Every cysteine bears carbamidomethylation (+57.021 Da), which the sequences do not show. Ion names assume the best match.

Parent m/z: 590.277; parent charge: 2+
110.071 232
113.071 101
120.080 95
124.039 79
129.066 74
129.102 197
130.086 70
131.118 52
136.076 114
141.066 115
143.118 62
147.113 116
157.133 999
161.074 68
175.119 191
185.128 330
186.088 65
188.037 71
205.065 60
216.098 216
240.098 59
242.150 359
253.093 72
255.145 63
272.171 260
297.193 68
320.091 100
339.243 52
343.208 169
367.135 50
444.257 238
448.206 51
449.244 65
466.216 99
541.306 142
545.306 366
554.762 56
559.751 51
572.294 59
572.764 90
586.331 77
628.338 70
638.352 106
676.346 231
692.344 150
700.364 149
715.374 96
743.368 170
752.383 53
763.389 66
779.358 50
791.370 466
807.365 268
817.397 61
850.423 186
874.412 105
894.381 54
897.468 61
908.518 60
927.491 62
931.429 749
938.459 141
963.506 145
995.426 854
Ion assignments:
157.133	a2
175.119	y1
185.128	b2
205.065	internal-GM(+15.99)
242.150	b3
255.145	y2-NH3
272.171	y2
320.091	internal-GM(+15.99)D
343.208	y3
444.257	y4
545.306	y5
554.762	y10^2
676.346	y6
791.370	y7
874.412	y8-CH4SO
931.429	y9-CH4SO
995.426	y9
Call: ALGM(+15.99)DMTTAPR
Probability correct: 0.60
Also possible: ALGMDM(+15.99)TTAPR (prob. 0.40)
Positional isomers that this scan does not fully resolve.
Neutral mass: 1178.539 Da

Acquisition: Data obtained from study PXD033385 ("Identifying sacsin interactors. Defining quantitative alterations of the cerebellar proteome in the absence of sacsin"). Organisms in this study: Homo sapiens and Mus musculus. Experimental condition: strain: C57BL/6; material: cerebellum; genotype: Sacs knockout; extract: whole tissue lysate (8 M urea); method: Orbitrap Exploris 480. Protease for the digest: trypsin. Fragmentation by HCD.